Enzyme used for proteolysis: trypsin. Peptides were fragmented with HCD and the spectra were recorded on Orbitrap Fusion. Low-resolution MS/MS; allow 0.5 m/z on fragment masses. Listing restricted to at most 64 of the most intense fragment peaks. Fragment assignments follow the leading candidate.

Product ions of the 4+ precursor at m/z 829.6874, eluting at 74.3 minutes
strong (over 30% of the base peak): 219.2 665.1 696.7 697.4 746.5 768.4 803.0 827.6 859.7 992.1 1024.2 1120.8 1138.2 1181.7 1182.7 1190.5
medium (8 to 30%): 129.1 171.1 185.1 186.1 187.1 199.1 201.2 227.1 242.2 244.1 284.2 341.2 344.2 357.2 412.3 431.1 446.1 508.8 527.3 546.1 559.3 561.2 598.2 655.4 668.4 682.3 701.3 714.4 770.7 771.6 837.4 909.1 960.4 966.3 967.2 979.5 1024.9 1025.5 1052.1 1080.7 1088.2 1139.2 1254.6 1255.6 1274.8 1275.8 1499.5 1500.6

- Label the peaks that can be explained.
  129.1,y1-H2O
171.1,b2
284.2,b3
412.3,b4
527.3,b5
598.2,b6
655.4,b7
668.4,y11++
746.5,y6
768.4,b8
803.0,y14++
837.4,b9-H2O
859.7,y15++
909.1,y16++
1024.2,y18++
1080.7,y19++
1138.2,y20++
1181.7,y21++
1274.8,y23++

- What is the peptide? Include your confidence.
  VALQDAGLSVSDIDDVILVGGQTRM(+15.99)PM(+15.99)VQKK [98%]